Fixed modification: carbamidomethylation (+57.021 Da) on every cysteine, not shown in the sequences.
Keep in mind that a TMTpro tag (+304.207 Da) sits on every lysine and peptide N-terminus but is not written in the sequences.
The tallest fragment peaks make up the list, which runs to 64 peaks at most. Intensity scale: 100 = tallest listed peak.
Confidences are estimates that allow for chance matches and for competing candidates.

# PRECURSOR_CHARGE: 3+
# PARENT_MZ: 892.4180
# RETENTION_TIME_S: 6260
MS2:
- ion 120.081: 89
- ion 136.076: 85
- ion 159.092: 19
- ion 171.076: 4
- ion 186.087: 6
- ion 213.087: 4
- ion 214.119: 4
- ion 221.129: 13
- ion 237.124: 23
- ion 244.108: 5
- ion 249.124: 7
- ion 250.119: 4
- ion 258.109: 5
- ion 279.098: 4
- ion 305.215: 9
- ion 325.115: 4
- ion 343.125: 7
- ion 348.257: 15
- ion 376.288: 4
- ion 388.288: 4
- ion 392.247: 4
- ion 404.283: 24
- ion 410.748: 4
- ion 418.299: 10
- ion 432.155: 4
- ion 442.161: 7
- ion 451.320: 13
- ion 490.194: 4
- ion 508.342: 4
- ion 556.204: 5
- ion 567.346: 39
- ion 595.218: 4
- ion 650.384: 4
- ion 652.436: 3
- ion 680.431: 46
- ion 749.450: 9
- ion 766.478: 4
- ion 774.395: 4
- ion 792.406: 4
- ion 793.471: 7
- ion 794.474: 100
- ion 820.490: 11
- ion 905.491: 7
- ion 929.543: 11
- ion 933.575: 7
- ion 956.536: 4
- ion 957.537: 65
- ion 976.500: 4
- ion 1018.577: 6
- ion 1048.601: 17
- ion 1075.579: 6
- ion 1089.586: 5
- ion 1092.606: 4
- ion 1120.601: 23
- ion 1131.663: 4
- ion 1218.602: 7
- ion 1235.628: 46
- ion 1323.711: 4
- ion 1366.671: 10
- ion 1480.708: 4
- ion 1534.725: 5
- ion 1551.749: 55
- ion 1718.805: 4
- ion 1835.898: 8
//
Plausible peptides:
  VYINYYDMNAANVGWN[Deamidated]GSTFA (good)
PTMs: deamidation on N16; Theoretical neutral mass: 2674.2334 Da; Precursor error: -0.5 ppm; Share of listed intensity explained: 79%; Cleavages seen: 12 of 20
Annotation:
794.474 → b(4)
120.081 → imm(F)
136.076 → imm(Y)
957.537 → b(5)
1551.749 → b(10)
680.431 → b(3)
1235.628 → b(7)
567.346 → b(2)
404.283 → b(1)
1120.601 → b(6)
237.124 → y(2)
159.092 → imm(W)
221.129 → internal-TF-CO
929.543 → a(5)
1366.671 → b(8)
305.215 → whole tag
1835.898 → b(13)
442.161 → internal-YYD
1218.602 → b(7)-NH3
249.124 → internal-TF
186.087 → internal-NA
244.108 → internal-GW
1534.725 → b(10)-NH3
556.204 → internal-NYYD
1480.708 → b(9)
1092.606 → a(6)
432.155 → internal-DMNA
376.288 → a(1)
279.098 → internal-YD
214.119 → internal-NV
1718.805 → b(12)-H2O
766.478 → a(4)
652.436 → a(3)

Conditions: Source organism: Rattus norvegicus. Recorded for this sample: material: hippocampus; time: aged (70 weeks old at start); tmt mix: ethanol gavage and water gavage rats; fraction: 4. Digestion: trypsin. Recorded on Q Exactive HF.